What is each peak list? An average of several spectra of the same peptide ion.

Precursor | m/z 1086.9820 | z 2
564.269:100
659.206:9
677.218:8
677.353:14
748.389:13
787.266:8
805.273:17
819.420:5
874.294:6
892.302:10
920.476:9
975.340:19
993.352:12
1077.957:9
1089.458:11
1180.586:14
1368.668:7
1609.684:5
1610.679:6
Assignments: 564.269: y_4 | 677.353: y_5 +I | 748.389: y_6 +A | 819.420: y_7 +A | 920.476: y_8 +T | 1180.586: y_10 +PY | 1368.668: y_12 +ST | 677.218: b_6 | 805.273: b_8 +GA | 892.302: b_9 +S | 993.352: b_10 +T | 1609.684: b_16 | 659.206: b_6-H2O | 787.266: b_8-H2O | 874.294: b_9-H2O | 975.340: b_10-H2O | 1077.957: precursor-H2O++ | 1610.679: b_16 iso1
Likeliest peptide: DEDDTTGASTPYTAAIPEYR
Confidence in the match: probable, 90%
Mods: none | Intensity explained: 96% | Backbone bonds with an ion: 9 of 19 | Order taken from the database: D1-T6, G7-A8, P11-Y12, P17-R20

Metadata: Species sampled: Zea mays. Frag. method: CID.